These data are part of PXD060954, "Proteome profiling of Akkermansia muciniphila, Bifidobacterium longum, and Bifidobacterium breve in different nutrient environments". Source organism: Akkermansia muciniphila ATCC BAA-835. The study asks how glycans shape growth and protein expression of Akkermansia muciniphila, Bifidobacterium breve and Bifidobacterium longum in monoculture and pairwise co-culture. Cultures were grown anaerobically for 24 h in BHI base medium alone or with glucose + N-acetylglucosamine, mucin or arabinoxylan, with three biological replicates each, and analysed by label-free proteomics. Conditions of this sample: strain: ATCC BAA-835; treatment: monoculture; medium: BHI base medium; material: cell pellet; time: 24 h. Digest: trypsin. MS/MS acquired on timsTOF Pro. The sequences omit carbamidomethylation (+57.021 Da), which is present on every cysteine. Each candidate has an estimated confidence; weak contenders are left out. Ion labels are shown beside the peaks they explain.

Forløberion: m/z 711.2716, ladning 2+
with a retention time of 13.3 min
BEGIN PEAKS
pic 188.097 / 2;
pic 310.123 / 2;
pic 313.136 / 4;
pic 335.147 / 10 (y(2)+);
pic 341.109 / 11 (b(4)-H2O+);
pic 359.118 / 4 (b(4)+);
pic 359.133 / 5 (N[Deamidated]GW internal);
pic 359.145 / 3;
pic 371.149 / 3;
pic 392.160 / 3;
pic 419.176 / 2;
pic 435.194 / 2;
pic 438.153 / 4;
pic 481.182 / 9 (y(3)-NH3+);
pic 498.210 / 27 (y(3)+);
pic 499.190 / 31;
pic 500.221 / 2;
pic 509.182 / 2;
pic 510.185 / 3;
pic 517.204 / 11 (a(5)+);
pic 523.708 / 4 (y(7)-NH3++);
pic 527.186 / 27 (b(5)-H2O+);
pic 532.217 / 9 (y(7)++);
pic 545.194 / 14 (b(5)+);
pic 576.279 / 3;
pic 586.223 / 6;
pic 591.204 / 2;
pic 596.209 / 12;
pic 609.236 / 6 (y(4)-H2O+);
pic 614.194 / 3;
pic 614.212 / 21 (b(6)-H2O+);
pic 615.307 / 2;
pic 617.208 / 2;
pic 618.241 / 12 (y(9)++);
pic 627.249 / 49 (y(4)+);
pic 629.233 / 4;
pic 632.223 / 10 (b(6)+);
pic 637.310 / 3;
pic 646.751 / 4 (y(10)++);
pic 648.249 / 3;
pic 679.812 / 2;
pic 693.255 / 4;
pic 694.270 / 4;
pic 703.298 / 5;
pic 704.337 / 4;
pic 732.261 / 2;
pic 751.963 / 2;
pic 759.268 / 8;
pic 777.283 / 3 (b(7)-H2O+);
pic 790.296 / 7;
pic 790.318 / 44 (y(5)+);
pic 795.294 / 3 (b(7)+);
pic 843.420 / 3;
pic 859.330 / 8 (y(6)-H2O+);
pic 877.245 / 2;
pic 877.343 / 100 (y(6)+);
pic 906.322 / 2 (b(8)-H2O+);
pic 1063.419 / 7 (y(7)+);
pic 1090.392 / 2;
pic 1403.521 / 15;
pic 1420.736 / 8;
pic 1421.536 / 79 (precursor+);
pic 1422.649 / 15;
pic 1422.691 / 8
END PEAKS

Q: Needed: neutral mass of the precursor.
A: 1420.529 Da [(m/z − 1.00728) × 2].

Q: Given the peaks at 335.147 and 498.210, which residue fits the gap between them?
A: The residue matching the gap of 163.063 is tyrosine (Y), residue mass 163.063.

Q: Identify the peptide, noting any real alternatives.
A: EGN[Deamidated]GWSYEYCR
Assignment confidence: 0.98

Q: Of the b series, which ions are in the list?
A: b4, b5, b6 and b7.